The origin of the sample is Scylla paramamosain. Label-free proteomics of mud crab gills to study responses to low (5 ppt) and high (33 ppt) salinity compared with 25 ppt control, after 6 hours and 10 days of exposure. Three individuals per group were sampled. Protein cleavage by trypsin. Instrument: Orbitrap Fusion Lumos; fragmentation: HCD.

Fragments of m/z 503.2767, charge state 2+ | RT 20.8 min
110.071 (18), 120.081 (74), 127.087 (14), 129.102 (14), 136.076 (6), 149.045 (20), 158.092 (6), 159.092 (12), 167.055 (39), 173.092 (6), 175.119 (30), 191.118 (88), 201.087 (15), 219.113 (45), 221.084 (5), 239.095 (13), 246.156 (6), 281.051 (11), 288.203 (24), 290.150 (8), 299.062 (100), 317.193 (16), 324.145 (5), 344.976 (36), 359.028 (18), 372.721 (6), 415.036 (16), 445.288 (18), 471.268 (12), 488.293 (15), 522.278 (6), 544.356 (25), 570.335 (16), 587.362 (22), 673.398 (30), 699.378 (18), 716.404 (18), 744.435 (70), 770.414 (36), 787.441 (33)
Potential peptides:
1. AFAEVK(carb)AAR	0.90
Error: -1.5 ppm
Intensity explained: 48%
Bond coverage: 7 of 8
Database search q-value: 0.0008
Residues whose order the peaks leave open: A1-F2
Marked peaks: 120.081 [F immonium] | 158.092 [y1-NH3] | 173.092 [int AE-CO] | 175.119 [y1] | 191.118 [a2] | 201.087 [int AE] | 219.113 [b2] | 246.156 [y2] | 290.150 [b3] | 317.193 [y3] | 471.268 [y4-NH3] | 488.293 [y4] | 570.335 [y5-NH3] | 587.362 [y5] | 699.378 [y6-NH3] | 716.404 [y6] | 770.414 [y7-NH3] | 787.441 [y7]